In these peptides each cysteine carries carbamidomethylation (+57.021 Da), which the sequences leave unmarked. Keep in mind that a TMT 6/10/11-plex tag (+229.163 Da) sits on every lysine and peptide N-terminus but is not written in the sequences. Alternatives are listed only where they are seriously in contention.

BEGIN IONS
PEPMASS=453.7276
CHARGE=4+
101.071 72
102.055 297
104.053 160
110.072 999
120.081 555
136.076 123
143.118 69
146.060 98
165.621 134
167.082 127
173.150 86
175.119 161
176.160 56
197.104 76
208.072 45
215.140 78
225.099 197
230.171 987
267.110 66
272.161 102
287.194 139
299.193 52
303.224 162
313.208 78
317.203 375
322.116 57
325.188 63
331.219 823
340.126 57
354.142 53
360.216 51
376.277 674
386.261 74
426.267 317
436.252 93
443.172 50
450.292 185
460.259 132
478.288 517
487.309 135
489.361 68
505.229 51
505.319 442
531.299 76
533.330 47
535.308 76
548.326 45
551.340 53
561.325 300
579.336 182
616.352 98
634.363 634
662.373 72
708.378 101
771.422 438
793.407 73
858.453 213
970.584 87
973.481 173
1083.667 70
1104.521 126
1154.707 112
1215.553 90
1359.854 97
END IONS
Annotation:
m/z 110.072: imm(H)
m/z 230.171: cleaved tag
m/z 331.219: b1+
m/z 376.277: y1+
m/z 634.363: y3+
m/z 120.081: imm(F)
m/z 478.288: b2+
m/z 505.319: y2+
m/z 771.422: y4+
m/z 561.325: b3-H2O+
m/z 102.055: imm(E)
m/z 858.453: y5+
m/z 225.099: internal-SH
m/z 450.292: a2+
m/z 579.336: b3+
m/z 973.481: y6+
m/z 303.224: a1+
m/z 104.053: imm(M)
m/z 487.309: y2-H2O+
m/z 1104.521: y7+
m/z 708.378: b4+
m/z 616.352: y3-H2O+
m/z 1215.553: y8-H2O+
m/z 197.104: internal-SH-CO
m/z 267.110: internal-HE
m/z 322.116: internal-DSH-H2O
m/z 340.126: internal-DSH
m/z 354.142: internal-SHE
m/z 551.340: a3+
Proposed peptides:
- TFTEMDSHEEK: very strong, 99%
Monoisotopic mass: 1810.8813 Da | Explained intensity: 72% | Bonds covered: 10 of 10 | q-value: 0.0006 | Protein: Coatomer subunit delta (ARCN1, P48444) | Residues: 132-142 | Protein's organism: Homo sapiens

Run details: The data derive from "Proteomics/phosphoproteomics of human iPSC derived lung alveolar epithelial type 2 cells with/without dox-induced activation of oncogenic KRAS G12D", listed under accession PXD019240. The sample comes from Homo sapiens. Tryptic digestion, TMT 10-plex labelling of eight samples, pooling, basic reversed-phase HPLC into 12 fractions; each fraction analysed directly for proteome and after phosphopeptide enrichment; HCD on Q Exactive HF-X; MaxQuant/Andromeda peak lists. Experimental condition: strain: iPSC line with NKX2-1 GFP and SFTPC tdTomato reporters; material: iPSC-derived alveolar epithelial type 2 cells; genotype: doxycycline-inducible KRAS G12D in AAVS1; extract: whole proteome; tmt mix: doxycycline vs vehicle. The enzyme used for digestion was trypsin. The instrument was Q Exactive HF-X. The peak lists were processed by MaxQuant, which moves fragments of known charge to their 1+ m/z.